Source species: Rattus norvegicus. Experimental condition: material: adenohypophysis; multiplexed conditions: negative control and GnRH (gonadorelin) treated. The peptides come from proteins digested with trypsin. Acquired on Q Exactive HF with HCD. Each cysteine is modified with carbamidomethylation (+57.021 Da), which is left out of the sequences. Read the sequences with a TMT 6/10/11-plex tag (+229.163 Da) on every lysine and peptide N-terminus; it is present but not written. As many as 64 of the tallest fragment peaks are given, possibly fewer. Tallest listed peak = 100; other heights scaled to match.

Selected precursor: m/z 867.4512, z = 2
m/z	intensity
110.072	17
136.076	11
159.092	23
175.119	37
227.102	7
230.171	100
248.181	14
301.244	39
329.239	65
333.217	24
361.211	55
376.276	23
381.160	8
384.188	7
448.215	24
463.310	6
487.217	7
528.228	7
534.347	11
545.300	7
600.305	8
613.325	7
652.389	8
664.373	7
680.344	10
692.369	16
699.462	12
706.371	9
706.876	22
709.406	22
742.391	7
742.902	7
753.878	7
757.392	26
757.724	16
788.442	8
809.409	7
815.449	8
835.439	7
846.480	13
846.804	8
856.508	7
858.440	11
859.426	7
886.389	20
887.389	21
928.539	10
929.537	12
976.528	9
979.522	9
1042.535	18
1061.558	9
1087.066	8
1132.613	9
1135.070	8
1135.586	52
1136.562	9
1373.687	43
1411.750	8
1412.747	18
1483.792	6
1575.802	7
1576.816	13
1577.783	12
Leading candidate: MPSFPPNYGLPER - 90%
Mods: only the fixed ones | Precursor error: +4.0 ppm | Backbone bonds with an ion: 4 of 12 | Protein: NADH dehydrogenase [ubiquinone] 1 beta subcomplex subunit 7 (Ndufb7, D3ZLT1)
Matched peaks:
ion	m/z
imm. Y	136.076
y1	175.119
whole tag	230.171
a1	333.217
b1	361.211
y3-NH3	384.188
b3	545.300
a4	664.373
b4	692.369
precursor-H2O²⁺	858.440
y9	1042.535
y12	1373.687
Likely interfering peptide: VPPEYLWAPAKPPEDASDR (3+), giving y4 448.215, b4 652.389, b5 815.449, y8 886.389, b6 928.539, y11 1411.750